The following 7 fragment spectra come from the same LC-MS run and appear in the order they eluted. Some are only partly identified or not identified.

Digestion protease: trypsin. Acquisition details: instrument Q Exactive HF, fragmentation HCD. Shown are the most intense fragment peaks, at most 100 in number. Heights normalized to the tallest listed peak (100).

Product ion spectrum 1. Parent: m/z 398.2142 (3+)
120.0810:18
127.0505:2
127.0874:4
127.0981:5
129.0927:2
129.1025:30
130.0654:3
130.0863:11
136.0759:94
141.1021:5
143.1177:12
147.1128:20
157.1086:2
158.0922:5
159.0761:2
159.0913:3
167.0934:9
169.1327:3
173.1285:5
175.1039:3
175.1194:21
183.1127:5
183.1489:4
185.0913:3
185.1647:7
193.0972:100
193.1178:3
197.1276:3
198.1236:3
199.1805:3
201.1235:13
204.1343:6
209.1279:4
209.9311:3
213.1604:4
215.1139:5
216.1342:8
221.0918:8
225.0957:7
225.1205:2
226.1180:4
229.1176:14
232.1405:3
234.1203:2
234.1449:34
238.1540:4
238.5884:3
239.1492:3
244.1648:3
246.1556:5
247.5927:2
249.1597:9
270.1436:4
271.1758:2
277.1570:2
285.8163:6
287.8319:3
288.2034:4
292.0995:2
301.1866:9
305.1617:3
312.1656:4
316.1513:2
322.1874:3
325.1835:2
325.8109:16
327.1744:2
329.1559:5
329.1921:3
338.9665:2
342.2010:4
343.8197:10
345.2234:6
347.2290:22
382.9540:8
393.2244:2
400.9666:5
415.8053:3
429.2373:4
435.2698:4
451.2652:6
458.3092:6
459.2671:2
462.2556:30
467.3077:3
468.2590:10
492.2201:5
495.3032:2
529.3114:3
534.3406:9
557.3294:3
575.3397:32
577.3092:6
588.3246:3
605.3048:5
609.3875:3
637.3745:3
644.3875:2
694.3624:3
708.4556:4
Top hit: RD[Carbamidomethyl]YLHYIR
Probability: 65%
Runners-up: [Carbamidomethyl]-RDYLHYIR, probability 5%
The doubt is over which residue is modified.
Assigned peaks (best match):
175.1194,y1
288.2034,y2
451.2652,y3
588.3246,y4
329.1559,b2
492.2201,b3
605.3048,b4
157.1086,y1-H2O
158.0922,y1-NH3
271.1758,y2-NH3
577.3092,a4
136.0759,imm(Y)

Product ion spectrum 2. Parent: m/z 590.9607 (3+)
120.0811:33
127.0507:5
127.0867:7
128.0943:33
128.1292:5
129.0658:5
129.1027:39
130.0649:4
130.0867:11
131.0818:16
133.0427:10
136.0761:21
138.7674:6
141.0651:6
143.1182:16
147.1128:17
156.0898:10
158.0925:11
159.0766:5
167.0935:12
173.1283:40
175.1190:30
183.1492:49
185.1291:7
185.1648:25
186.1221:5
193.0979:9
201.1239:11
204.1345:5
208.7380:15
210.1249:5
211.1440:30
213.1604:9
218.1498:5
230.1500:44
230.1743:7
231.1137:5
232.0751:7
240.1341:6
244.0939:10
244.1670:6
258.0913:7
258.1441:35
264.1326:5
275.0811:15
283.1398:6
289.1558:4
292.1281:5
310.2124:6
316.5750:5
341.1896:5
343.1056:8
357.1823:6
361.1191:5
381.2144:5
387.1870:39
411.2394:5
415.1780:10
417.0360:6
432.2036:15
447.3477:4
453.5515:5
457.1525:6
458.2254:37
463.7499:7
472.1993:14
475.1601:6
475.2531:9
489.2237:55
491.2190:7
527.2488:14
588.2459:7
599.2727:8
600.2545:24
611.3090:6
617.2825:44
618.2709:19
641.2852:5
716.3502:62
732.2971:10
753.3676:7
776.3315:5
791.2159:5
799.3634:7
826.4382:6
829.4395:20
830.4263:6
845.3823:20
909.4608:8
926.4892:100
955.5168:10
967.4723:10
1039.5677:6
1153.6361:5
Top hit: [Carbamidomethyl]-TVEAC[Carbamidomethyl]NLPIVQGPC[Carbamidomethyl]R
Probability: 90%
Assigned peaks:
175.1190,y1
432.2036,y3
489.2237,y4
617.2825,y5
716.3502,y6
829.4395,y7
926.4892,y8
463.7499,y8++
1039.5677,y9
159.0766,b1
258.1441,b2
387.1870,b3
458.2254,b4
732.2971,b6
845.3823,b7
158.0925,y1-NH3
415.1780,y3-NH3
472.1993,y4-NH3
909.4608,y8-NH3
240.1341,b2-H2O
131.0818,a1
230.1500,a2
183.1492,internal LP-CO
185.1648,internal IV-CO
211.1440,internal LP
213.1604,internal IV
232.0751,internal AC[Carbamidomethyl]
258.0913,internal PC[Carbamidomethyl]
275.0811,internal C[Carbamidomethyl]N
283.1398,internal QGP
310.2124,internal PIV
343.1056,internal EAC[Carbamidomethyl]-H2O
361.1191,internal EAC[Carbamidomethyl]
475.1601,internal EAC[Carbamidomethyl]N
133.0427,imm(C(cam))

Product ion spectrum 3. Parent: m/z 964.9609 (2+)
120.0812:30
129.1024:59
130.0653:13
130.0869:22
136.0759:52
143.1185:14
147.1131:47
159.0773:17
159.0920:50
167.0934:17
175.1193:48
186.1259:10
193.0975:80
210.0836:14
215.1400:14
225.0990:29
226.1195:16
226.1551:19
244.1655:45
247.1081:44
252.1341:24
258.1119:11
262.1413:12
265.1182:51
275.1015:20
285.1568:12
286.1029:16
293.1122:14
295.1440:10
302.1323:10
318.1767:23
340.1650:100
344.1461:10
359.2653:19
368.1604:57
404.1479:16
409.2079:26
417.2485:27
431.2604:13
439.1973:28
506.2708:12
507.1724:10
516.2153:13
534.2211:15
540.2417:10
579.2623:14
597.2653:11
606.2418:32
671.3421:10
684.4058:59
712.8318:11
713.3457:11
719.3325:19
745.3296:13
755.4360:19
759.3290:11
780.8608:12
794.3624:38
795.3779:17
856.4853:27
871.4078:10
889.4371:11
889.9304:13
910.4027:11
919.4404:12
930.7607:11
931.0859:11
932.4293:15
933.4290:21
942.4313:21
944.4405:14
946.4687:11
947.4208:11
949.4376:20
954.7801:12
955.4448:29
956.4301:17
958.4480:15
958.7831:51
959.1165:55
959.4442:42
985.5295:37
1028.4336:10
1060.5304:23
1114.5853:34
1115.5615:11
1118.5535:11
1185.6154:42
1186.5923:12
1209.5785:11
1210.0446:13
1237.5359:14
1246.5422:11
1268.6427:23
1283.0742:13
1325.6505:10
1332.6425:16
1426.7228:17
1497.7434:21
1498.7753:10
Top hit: [Carbamidomethyl]-YFAGTM[Oxidation]AEETAPAVLER
Probability: 70%
Assigned peaks:
175.1193,y1
417.2485,y3
684.4058,y6
755.4360,y7
856.4853,y8
985.5295,y9
1114.5853,y10
1185.6154,y11
1332.6425,y12
368.1604,b2
439.1973,b3
597.2653,b5
1268.6427,y12-CH4SO
1426.7228,y14-CH4SO
579.2623,b5-H2O
193.0975,a1
340.1650,a2
956.4301,parent-NH3++
302.1323,internal ETA
120.0812,imm(F)
136.0759,imm(Y)

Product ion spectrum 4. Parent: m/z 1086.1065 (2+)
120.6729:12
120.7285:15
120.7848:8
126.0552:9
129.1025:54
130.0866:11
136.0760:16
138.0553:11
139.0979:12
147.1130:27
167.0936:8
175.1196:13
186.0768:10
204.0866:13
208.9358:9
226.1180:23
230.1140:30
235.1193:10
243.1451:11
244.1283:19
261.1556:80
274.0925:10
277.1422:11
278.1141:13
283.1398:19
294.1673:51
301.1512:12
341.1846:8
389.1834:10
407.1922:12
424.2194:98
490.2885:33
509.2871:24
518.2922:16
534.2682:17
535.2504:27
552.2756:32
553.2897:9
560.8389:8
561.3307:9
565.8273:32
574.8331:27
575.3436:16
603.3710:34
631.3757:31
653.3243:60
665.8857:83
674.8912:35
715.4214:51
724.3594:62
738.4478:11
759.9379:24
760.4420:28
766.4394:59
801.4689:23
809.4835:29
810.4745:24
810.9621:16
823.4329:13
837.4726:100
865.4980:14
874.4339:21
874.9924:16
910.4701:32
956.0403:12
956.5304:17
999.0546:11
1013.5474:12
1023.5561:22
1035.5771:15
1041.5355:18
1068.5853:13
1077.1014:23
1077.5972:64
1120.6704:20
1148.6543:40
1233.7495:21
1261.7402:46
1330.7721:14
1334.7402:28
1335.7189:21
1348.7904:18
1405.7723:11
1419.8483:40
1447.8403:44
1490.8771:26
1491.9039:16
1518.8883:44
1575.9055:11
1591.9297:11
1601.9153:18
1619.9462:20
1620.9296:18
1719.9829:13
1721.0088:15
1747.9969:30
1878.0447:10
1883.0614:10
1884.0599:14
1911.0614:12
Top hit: RHPVLYAPTILSVATQYNK
Probability: 75%
Assigned peaks:
147.1130,y1
261.1556,y2
424.2194,y3
552.2756,y4
653.3243,y5
724.3594,y6
823.4329,y7
910.4701,y8
1023.5561,y9
1334.7402,y12
1405.7723,y13
1878.0447,y17
294.1673,b2
490.2885,b4
603.3710,b5
766.4394,b6
837.4726,b7
1035.5771,b9
518.2922,b9++
1148.6543,b10
574.8331,b10++
1261.7402,b11
631.3757,b11++
1348.7904,b12
674.8912,b12++
1447.8403,b13
1518.8883,b14
759.9379,b14++
1619.9462,b15
810.4745,b15++
1747.9969,b16
1911.0614,b17
956.0403,b17++
129.1025,y1-H2O
130.0866,y1-NH3
243.1451,y2-H2O
244.1283,y2-NH3
407.1922,y3-NH3
534.2682,y4-H2O
535.2504,y4-NH3
999.0546,y18-H2O++
277.1422,b2-NH3
509.2871,b9-H2O++
565.8273,b10-H2O++
1330.7721,b12-H2O
665.8857,b12-H2O++
715.4214,b13-H2O++
1601.9153,b15-H2O
801.4689,b15-H2O++
865.4980,b16-H2O++
738.4478,a6
809.4835,a7
1120.6704,a10
1233.7495,a11
1419.8483,a13
1591.9297,a15
1719.9829,a16
1883.0614,a17
1077.1014,parent-H2O++
1077.5972,parent-NH3++
230.1140,internal TQ
235.1193,internal HP
278.1141,internal YN
283.1398,internal ATQ-H2O
301.1512,internal ATQ
136.0760,imm(Y)
760.4420,b14++ M+1
1884.0599,a17 M+1

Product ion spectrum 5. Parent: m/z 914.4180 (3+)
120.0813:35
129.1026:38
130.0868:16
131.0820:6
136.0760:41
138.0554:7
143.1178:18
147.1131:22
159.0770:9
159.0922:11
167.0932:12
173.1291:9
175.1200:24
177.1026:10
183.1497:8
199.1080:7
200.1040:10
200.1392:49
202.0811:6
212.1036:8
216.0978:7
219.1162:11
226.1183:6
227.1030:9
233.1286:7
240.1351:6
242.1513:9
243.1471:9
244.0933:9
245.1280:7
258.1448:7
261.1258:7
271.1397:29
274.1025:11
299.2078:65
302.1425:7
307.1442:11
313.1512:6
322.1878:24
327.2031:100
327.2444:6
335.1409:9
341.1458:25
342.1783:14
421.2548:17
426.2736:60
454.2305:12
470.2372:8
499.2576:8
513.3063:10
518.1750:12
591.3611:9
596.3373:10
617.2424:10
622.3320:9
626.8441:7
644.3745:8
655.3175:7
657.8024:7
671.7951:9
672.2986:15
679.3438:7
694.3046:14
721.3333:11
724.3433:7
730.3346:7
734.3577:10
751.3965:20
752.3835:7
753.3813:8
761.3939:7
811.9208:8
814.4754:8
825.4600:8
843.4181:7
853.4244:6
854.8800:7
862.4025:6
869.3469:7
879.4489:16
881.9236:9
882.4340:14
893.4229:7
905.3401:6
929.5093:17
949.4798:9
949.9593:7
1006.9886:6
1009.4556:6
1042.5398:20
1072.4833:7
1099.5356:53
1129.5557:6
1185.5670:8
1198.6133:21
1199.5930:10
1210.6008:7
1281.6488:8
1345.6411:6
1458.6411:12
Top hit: AAQAQGQSC[Carbamidomethyl]EYSLM[Oxidation]VGYQC[Carbamidomethyl]GLVFR isolated at M+2
Probability: 99%
Assigned peaks:
175.1200,y1
322.1878,y2
421.2548,y3
591.3611,y5
751.3965,y6
879.4489,y7
1099.5356,y9
1198.6133,y10
1345.6411,y11
271.1397,b3
342.1783,b4
470.2372,b5
655.3175,b7
734.3577,y6-NH3
1281.6488,y11-CH4SO
724.3433,b8-H2O
243.1471,a3
120.0813,imm(F)
136.0760,imm(Y)

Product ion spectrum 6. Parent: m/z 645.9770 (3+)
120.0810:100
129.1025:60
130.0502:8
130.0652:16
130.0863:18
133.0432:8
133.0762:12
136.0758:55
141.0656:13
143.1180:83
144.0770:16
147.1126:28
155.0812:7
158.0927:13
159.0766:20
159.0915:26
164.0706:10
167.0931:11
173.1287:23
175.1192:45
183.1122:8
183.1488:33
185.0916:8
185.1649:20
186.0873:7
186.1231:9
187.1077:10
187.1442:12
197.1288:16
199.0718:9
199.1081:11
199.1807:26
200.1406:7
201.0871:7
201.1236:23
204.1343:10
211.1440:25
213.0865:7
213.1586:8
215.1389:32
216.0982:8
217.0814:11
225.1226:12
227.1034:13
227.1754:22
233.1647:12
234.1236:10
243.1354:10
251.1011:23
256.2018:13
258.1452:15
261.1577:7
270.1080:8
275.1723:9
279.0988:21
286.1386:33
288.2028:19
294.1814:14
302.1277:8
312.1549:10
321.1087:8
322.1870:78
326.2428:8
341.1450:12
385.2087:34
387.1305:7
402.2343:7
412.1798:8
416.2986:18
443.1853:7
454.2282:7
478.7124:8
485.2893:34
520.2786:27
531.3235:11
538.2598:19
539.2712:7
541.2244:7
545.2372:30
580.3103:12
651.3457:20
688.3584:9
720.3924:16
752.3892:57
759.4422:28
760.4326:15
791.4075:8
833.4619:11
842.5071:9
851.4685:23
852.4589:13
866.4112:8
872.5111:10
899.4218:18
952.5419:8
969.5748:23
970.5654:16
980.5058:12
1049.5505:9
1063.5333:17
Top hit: [Carbamidomethyl]-IDVC[Carbamidomethyl]PENAEVTLTDFR
Probability: 55%
Runners-up: ID[Carbamidomethyl]VC[Carbamidomethyl]PENAEVTLTDFR, probability 20%
The doubt is over which residue is modified.
Assigned peaks (best match):
175.1192,y1
322.1870,y2
538.2598,y4
651.3457,y5
752.3892,y6
851.4685,y7
980.5058,y8
286.1386,b2
385.2087,b3
545.2372,b4
158.0927,y1-NH3
833.4619,y7-H2O
143.1180,a1
258.1452,a2
341.1450,internal PEN
387.1305,internal C[Carbamidomethyl]PE
412.1798,internal PENA
541.2244,internal PENAE
120.0810,imm(F)
133.0432,imm(C(cam))

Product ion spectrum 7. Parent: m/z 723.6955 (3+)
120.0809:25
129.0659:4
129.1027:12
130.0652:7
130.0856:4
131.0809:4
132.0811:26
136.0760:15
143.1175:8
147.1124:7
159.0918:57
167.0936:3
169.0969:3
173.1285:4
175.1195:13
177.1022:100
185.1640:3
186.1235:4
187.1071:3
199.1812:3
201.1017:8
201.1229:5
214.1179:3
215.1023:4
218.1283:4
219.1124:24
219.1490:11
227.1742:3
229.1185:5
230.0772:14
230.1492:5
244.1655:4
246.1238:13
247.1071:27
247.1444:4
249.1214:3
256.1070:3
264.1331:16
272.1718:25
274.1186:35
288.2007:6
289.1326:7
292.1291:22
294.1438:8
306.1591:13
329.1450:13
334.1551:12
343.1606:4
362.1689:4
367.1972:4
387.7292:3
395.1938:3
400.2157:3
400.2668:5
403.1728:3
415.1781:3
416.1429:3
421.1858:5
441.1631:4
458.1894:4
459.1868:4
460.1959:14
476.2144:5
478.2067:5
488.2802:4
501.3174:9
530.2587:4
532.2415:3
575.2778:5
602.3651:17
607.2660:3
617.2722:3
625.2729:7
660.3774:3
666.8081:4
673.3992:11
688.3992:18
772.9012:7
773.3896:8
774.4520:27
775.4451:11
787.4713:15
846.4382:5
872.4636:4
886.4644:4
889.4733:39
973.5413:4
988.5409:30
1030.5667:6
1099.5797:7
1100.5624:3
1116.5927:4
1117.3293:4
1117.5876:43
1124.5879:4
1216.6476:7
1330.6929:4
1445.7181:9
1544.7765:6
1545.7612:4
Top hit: [Carbamidomethyl]-FSWFVDDVEVNTATTKPR
Probability: 65%
Assigned peaks:
175.1195,y1
272.1718,y2
400.2668,y3
501.3174,y4
602.3651,y5
673.3992,y6
774.4520,y7
387.7292,y7++
1116.5927,y10
1330.6929,y12
1445.7181,y13
1544.7765,y14
772.9012,y14++
846.4382,y15++
292.1291,b2
478.2067,b3
625.2729,b4
1099.5797,y10-NH3
274.1186,b2-H2O
460.1959,b3-H2O
607.2660,b4-H2O
177.1022,a1
264.1331,a2
186.1235,internal VN-CO
187.1071,internal VD-CO
201.1229,internal VE-CO
214.1179,internal VN
215.1023,internal VD
219.1490,internal FV-CO
229.1185,internal VE
230.1492,internal TK
247.1444,internal FV
306.1591,internal WF-CO
334.1551,internal WF
343.1606,internal EVN
362.1689,internal FVD
421.1858,internal SWF
120.0809,imm(F)
159.0918,imm(W)